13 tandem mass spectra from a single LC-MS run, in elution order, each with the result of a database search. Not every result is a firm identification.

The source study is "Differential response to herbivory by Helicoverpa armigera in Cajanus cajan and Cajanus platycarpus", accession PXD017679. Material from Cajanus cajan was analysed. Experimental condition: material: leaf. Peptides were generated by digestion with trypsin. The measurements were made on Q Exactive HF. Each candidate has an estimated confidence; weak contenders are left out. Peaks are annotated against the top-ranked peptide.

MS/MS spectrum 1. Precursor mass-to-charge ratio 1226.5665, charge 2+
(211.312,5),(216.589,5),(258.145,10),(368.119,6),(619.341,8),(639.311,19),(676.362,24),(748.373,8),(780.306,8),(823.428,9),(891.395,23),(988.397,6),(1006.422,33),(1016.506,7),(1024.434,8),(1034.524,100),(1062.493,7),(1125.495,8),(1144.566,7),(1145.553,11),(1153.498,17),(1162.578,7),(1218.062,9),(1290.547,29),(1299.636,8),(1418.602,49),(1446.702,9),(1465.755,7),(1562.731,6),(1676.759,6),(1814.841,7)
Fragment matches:
y6+: 619.34
y7+ +G: 676.36
y8+ +F: 823.43
y10+ +PN: 1034.52
y11+ +Q: 1162.58
y12+ +H: 1299.64
y13+ +F: 1446.70
y15+ +DD: 1676.76
b6+: 639.31
b8+ +HD: 891.40
b9+ +D: 1006.42
b10+ +F: 1153.50
b11+ +H: 1290.55
b12+ +Q: 1418.60
y2-NH3+: 258.15
y10-H2O+: 1016.51
y11-H2O+: 1144.57
y11-NH3+: 1145.55
b9-H2O+: 988.40
b19-NH3++: 1024.43
a10+: 1125.50
p-NH3++: 1218.06
internal HDD: 368.12
Likeliest peptide: TLDTAHHDDFHQPNFGGSSIQK
Conf.: 0.90

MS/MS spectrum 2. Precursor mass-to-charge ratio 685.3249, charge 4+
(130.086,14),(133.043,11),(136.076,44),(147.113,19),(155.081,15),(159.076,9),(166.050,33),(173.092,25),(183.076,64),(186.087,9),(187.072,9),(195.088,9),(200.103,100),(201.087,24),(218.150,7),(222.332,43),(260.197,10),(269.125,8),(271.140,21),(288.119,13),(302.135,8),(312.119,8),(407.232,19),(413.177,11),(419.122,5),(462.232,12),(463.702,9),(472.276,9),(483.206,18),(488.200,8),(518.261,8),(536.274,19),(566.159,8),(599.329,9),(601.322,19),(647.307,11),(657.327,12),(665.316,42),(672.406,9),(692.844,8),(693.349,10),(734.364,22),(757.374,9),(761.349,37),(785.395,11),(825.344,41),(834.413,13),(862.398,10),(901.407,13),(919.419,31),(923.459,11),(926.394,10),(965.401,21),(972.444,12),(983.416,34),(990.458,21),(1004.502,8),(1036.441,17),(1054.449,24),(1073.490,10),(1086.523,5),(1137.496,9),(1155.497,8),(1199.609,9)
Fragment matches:
y1+ +K: 147.11
y2+ +I: 260.20
y3+ +M(+15.99): 407.23
y4+ +E: 536.27
y5+ +E: 665.32
y6+ +C(+57.02): 825.34
y6++: 413.18
y7+ +T: 926.39
y7++: 463.70
y8+ +G: 983.42
y9+ +A: 1054.45
y10+ +T: 1155.50
b2+ +AQ: 200.10
b3+ +A: 271.14
y1-NH3+: 130.09
y4-CH4SO+: 472.28
y4-H2O+: 518.26
y5-CH4SO+: 601.32
y5-H2O+: 647.31
y6-CH4SO+: 761.35
y7-CH4SO+: 862.40
y8-CH4SO+: 919.42
y8-H2O+: 965.40
y8-H2O++: 483.21
y9-CH4SO+: 990.46
y9-H2O+: 1036.44
y10-H2O+: 1137.50
b2-NH3+: 183.08
internal AT-H2O: 155.08
internal TG: 159.08
internal AT: 173.09
internal NA: 186.09
internal GE: 187.07
internal GH: 195.09
internal AE: 201.09
internal ETG: 288.12
internal AET: 302.14
internal C(+57.02)EE: 419.12
internal YLNA: 462.23
internal C(+57.02)EEM(+15.99): 566.16
imm(C(cam)): 133.04
imm(Y): 136.08
Likeliest peptide: AQAETGEIKGHYLNATAGTC(+57.02)EEM(+15.99)IK
Conf.: 0.99

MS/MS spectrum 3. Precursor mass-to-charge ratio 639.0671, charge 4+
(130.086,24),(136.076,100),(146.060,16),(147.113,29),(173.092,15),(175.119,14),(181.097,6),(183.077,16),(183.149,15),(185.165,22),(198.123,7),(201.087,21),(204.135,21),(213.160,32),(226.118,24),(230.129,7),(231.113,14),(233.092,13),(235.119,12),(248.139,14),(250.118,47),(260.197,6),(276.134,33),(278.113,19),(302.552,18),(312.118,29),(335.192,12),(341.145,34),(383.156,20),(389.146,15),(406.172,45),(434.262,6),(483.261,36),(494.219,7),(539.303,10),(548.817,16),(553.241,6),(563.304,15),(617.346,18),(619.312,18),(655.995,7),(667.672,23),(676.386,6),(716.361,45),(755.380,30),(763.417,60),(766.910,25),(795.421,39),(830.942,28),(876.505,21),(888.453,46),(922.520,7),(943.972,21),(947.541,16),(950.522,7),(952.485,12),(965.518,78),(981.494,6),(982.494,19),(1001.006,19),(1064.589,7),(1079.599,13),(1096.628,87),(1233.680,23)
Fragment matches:
y1+ +K: 147.11
y2+ +I: 260.20
y9+: 1096.63
y9++: 548.82
y10+ +H: 1233.68
y10++: 617.35
y13++ +PMA: 766.91
y14++ +G: 795.42
y15++ +A: 830.94
y16++ +D: 888.45
y17++ +Q: 952.49
y18++ +P: 1001.01
y18+++: 667.67
b2+ +NY: 278.11
b3+ +Q: 406.17
b4+ +F: 553.24
y1-NH3+: 130.09
y9-NH3+: 1079.60
y17-NH3++: 943.97
b3-NH3+: 389.15
a2+: 250.12
internal PQ-CO: 198.12
internal PQ: 226.12
internal HP: 235.12
internal QF-CO: 248.14
internal QF: 276.13
internal PQD: 341.15
imm(Y): 136.08
Likeliest peptide: NYQFPQDAGPMAHPVRPHSYIK
Conf.: 0.99

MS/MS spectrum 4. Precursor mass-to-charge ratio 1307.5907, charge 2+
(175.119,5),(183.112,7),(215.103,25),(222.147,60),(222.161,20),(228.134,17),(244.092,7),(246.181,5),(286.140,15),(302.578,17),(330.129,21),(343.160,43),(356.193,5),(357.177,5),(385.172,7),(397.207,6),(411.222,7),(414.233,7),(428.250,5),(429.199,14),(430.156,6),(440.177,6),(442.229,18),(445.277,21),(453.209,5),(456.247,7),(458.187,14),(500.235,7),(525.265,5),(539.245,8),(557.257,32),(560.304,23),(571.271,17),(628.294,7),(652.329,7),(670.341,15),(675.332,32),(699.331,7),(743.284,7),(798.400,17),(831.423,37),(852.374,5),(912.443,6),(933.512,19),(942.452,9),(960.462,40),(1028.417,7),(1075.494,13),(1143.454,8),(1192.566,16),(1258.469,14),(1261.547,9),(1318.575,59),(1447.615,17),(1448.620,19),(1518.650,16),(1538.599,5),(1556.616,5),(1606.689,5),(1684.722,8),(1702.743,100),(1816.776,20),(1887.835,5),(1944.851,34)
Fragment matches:
y2+ +VK: 246.18
y4+ +QA: 445.28
y5+ +D: 560.30
y6+ +D: 675.33
y8+ +GV: 831.42
y9+ +E: 960.46
y10+ +D: 1075.49
y12+ +GE: 1261.55
y13+ +G: 1318.58
y14+ +E: 1447.62
y15+ +A: 1518.65
y17+ +PS: 1702.74
y18+ +N: 1816.78
y19+ +A: 1887.84
y20+ +G: 1944.85
b3+ +GAV: 228.13
b4+ +D: 343.16
b5+ +V: 442.23
b6+ +D: 557.26
b7+ +I: 670.34
b9+ +GA: 798.40
b10+ +N: 912.44
y4-NH3+: 428.25
y9-H2O+: 942.45
y17-H2O+: 1684.72
b6-H2O+: 539.25
b7-H2O+: 652.33
a5+: 414.23
internal VD: 215.10
internal DQ: 244.09
internal AVD: 286.14
internal DVD: 330.13
internal IGAN: 356.19
internal DIGA: 357.18
internal PSAE: 385.17
internal VDVD: 429.20
internal DDQA: 430.16
internal VDDQ: 458.19
y14+ 13C: 1448.62
Likeliest peptide: GAVDVDIGANPSAEGGEDEGVDDQAVK
Conf.: 0.99

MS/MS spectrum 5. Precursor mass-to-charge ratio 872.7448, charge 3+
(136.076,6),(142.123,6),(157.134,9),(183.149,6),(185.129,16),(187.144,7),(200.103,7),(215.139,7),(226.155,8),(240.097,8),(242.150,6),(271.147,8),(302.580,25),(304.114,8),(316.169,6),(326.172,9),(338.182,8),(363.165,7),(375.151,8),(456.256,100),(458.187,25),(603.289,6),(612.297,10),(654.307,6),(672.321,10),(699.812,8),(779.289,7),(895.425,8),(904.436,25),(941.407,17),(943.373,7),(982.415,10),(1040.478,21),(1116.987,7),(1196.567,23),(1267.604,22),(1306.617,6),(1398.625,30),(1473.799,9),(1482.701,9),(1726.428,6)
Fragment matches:
y8+: 941.41
y9+ +V: 1040.48
y11+ +GV: 1196.57
y12+ +A: 1267.60
y14+ +SQ: 1482.70
y17++ +PLD: 904.44
b2+ +AI: 185.13
b3+ +M: 316.17
y17-H2O++: 895.43
a2+: 157.13
internal PLD: 326.17
internal AQY: 363.17
internal PLDSQA: 612.30
imm(Y): 136.08
Likeliest peptide: AIMAQYMPLDSQAGVVNHADEERA
Conf.: 0.90

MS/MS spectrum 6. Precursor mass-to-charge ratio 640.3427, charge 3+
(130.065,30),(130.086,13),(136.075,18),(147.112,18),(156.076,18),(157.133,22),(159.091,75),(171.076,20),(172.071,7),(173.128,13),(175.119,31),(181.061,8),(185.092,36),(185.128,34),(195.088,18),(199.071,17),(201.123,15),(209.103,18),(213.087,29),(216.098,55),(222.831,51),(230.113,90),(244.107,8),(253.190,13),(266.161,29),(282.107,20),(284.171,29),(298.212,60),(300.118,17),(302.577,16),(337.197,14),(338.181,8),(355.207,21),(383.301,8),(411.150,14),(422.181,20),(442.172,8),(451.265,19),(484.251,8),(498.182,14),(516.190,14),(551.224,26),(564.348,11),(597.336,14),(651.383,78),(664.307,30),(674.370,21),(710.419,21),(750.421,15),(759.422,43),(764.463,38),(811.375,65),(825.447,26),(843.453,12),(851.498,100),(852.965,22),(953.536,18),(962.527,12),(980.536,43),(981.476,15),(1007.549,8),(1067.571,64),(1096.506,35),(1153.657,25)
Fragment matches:
y1+ +K: 147.11
y2+ +H: 284.17
y3+ +A: 355.21
y4+ +E: 484.25
y5+ +L: 597.34
y6+ +I: 710.42
y7+ +D: 825.45
y8+ +K: 953.54
y10+ +SI: 1153.66
y12++ +GH: 674.37
y14++ +GI: 759.42
b2+ +TN: 216.10
y1-NH3+: 130.09
y2-H2O+: 266.16
y3-H2O+: 337.20
y3-NH3+: 338.18
y14-H2O++: 750.42
y15-H2O++: 843.45
b2-NH3+: 199.07
b4-NH3+: 442.17
imm(W): 159.09
Likeliest peptide: TNWGIGHSIKDILEAHK
Conf.: 0.99
Likely interfering peptide: LADGLFLESC(+57.02)R, 2+, precursor 640.82. Ions: y1+ 175.12, b2+ 185.13, y3+ 422.18, y4+ 551.22, y5+ 664.31, y6+ 811.38, y8+ 981.48, y9+ 1096.51

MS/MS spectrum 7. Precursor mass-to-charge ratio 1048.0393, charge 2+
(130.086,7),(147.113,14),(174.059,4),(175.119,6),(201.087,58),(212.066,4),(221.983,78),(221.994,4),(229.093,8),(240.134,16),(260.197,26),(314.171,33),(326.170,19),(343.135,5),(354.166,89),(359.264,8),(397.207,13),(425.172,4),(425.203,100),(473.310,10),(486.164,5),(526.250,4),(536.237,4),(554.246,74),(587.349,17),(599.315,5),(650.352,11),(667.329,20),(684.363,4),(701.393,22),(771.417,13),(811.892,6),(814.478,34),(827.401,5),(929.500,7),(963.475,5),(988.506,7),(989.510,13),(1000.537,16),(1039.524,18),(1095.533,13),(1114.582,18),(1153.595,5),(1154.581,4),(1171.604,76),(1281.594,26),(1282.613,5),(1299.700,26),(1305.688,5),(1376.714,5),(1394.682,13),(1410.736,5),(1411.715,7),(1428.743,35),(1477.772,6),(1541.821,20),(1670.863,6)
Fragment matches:
y1+ +K: 147.11
y2+ +L: 260.20
y3+ +V: 359.26
y4+ +N: 473.31
y5+ +N: 587.35
y6+ +N: 701.39
y7+ +I: 814.48
y8+ +D: 929.50
y9+ +A: 1000.54
y10+ +N: 1114.58
y11+ +G: 1171.60
y12+ +K: 1299.70
y12++: 650.35
y13+ +E: 1428.74
y14+ +I: 1541.82
y14++: 771.42
y15+ +E: 1670.86
b3+ +(-17.03)-QEI: 354.17
b4+ +A: 425.20
b5+ +E: 554.25
b6+ +I: 667.33
b10+: 1095.53
b12+ +AD: 1281.59
b13+ +I: 1394.68
b15++ +NN: 811.89
y1-NH3+: 130.09
y6-NH3+: 684.36
y11-H2O+: 1153.60
y11-NH3+: 1154.58
y13-H2O+: 1410.74
y13-NH3+: 1411.72
b5-H2O+: 536.24
b9-H2O+: 963.48
a3+: 326.17
a4+: 397.21
a5+: 526.25
p-NH3++: 1039.52
internal AE: 201.09
internal NN: 229.09
internal EIA: 314.17
internal NNN: 343.14
Likeliest peptide: (-17.03)-QEIAEIEKGNADINNNVLK
Conf.: 0.99

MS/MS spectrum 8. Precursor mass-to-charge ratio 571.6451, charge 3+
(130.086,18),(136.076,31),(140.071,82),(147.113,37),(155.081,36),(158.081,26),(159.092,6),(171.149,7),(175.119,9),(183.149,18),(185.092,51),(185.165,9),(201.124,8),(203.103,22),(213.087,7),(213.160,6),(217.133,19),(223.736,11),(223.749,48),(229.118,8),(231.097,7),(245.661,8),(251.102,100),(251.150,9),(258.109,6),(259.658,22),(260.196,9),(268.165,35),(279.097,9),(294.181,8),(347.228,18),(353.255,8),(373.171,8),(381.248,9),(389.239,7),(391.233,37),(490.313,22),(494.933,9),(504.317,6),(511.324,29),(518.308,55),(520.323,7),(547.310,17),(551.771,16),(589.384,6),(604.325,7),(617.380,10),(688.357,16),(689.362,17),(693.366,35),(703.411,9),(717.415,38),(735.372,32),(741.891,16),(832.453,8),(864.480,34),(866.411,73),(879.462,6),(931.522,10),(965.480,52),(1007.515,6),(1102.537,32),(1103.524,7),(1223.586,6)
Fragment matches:
y1+ +K: 147.11
y2+ +F: 294.18
y3+ +P: 391.23
y4+ +I: 504.32
y6+ +AQ: 703.41
y7+ +E: 832.45
y8+ +V: 931.52
b4+: 373.17
y1-NH3+: 130.09
Likeliest peptide: ASDVAQPLVEAQIPFK
Conf.: 0.90

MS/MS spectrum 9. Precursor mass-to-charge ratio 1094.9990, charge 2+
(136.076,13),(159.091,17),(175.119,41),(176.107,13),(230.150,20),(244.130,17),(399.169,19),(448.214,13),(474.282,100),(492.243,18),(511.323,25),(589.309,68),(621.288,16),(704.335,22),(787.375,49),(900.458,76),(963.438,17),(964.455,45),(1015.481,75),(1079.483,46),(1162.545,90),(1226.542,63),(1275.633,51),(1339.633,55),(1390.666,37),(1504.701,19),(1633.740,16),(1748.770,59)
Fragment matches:
y1+ +R: 175.12
y3+ +WL: 474.28
y4+ +D: 589.31
y5+ +D: 704.34
y7+ +IM(+15.99): 964.46
y8+ +D: 1079.48
y9+ +F: 1226.54
y10+ +L: 1339.63
b4+: 492.24
b5+ +E: 621.29
b8+ +NDL: 963.44
y6-CH4SO+: 787.38
y7-CH4SO+: 900.46
y8-CH4SO+: 1015.48
y9-CH4SO+: 1162.55
y10-CH4SO+: 1275.63
y11-CH4SO+: 1390.67
y12-CH4SO+: 1504.70
y13-CH4SO+: 1633.74
y14-CH4SO+: 1748.77
internal TK: 230.15
internal KD: 244.13
imm(W): 159.09
Likeliest peptide: FTKDENDLFDIM(+15.99)DDWLR
Conf.: 0.99

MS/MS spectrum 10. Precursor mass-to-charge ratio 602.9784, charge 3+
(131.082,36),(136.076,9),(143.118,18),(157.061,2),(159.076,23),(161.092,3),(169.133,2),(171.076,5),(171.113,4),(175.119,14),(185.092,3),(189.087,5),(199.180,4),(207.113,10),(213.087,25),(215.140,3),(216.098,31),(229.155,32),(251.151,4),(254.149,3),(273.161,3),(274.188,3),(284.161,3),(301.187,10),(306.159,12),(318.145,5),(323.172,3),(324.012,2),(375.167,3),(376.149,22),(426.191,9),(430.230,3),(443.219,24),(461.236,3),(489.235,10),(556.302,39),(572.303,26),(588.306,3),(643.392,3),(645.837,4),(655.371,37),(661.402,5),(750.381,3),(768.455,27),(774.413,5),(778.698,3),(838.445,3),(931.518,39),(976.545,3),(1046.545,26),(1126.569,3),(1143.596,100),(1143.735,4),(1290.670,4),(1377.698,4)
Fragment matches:
y1+ +R: 175.12
y2+ +M: 306.16
y3+ +H: 443.22
y4+ +L: 556.30
y5+ +V: 655.37
y6+ +L: 768.46
y7+ +Y: 931.52
y8+ +D: 1046.55
y9+ +P: 1143.60
y9++: 572.30
y10+ +F: 1290.67
y10++: 645.84
y11+ +S: 1377.70
b2+ +SA: 159.08
b3+ +G: 216.10
b5+ +LT: 430.23
y3-NH3+: 426.19
y9-NH3+: 1126.57
a2+: 131.08
internal GL-CO: 143.12
internal TS-CO: 161.09
internal TS-H2O: 171.08
internal GL: 171.11
internal PD-CO: 185.09
internal TS: 189.09
internal PD: 213.09
internal LT: 215.14
internal LH: 251.15
internal PDY: 376.15
internal PDYL: 489.24
internal PDYLV: 588.31
imm(Y): 136.08
Likeliest peptide: SAGLTSFPDYLVLHMR
Conf.: 0.99

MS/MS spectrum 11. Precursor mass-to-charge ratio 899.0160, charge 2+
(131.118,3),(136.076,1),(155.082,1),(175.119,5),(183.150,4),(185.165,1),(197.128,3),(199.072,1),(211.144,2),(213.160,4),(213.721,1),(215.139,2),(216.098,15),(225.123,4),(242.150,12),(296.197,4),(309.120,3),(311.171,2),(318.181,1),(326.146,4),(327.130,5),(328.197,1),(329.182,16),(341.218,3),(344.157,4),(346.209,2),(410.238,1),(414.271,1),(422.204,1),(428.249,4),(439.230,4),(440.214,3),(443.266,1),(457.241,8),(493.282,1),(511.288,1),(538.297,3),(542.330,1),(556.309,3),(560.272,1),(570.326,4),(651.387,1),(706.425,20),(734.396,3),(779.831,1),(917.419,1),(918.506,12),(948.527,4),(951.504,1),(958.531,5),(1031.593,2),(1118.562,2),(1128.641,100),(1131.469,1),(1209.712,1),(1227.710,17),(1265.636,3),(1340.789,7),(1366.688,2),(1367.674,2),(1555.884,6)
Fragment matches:
y1+ +R: 175.12
y6+: 706.43
y8+ +PD: 918.51
y9+ +I: 1031.59
y10+ +P: 1128.64
y11+ +V: 1227.71
y12+ +L: 1340.79
y14+ +SQ: 1555.88
b2+ +IQ: 242.15
b3+ +S: 329.18
b4+ +Q: 457.24
b5+ +L: 570.33
y10-NH3++: 556.31
b2-NH3+: 225.12
b3-H2O+: 311.17
b4-H2O+: 439.23
b4-NH3+: 440.21
b6-H2O+: 651.39
a5+: 542.33
internal PI-CO: 183.15
internal LV-CO: 185.17
internal VP: 197.13
internal PI: 211.14
internal LV: 213.16
internal QS: 216.10
internal QSQ-H2O: 326.15
internal QLV: 341.22
internal QSQ: 344.16
internal SQLV: 428.25
internal PDAYL: 560.27
imm(Y): 136.08
Likeliest peptide: IQSQLVPIPDAYLALR
Conf.: 0.99

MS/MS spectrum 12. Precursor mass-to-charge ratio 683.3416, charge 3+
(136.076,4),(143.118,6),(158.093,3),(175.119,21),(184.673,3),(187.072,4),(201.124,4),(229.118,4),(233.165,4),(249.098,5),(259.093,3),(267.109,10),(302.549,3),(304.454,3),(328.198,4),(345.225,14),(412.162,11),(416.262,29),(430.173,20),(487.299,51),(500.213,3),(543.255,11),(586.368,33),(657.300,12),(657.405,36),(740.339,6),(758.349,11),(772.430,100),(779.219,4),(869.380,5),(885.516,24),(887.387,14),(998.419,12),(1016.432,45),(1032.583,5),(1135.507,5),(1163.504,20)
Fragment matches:
y1+ +R: 175.12
y3+ +GL: 345.23
y4+ +A: 416.26
y5+ +A: 487.30
y6+ +V: 586.37
y7+ +A: 657.41
y8+ +D: 772.43
y9+ +I: 885.52
y10+ +F: 1032.58
b2+ +EH: 267.11
b3+ +Y: 430.17
b4+ +L: 543.26
b5+ +N: 657.30
b6+ +T: 758.35
b7+ +E: 887.39
b8+ +E: 1016.43
b9+ +F: 1163.50
y1-NH3+: 158.09
y3-NH3+: 328.20
b2-H2O+: 249.10
b3-H2O+: 412.16
b6-H2O+: 740.34
b7-H2O+: 869.38
b8-H2O+: 998.42
a9+: 1135.51
internal DA: 187.07
internal ID-CO: 201.12
internal ID: 229.12
internal EE: 259.09
imm(Y): 136.08
Likeliest peptide: EHYLNTEEFIDAVAAGLR
Conf.: 0.99

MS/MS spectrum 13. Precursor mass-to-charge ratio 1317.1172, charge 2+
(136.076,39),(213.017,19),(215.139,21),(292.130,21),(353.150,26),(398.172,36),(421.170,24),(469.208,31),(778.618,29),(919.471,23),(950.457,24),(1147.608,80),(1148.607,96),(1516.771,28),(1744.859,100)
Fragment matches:
y8+: 950.46
y13+: 1516.77
y15+ +PM: 1744.86
b3+ +YAY: 398.17
b4+ +A: 469.21
internal YQ: 292.13
internal YQE: 421.17
imm(Y): 136.08
Likeliest peptide: YAYAYQEPMPVEQLVQSLC(+57.02)DTK
Conf.: 0.60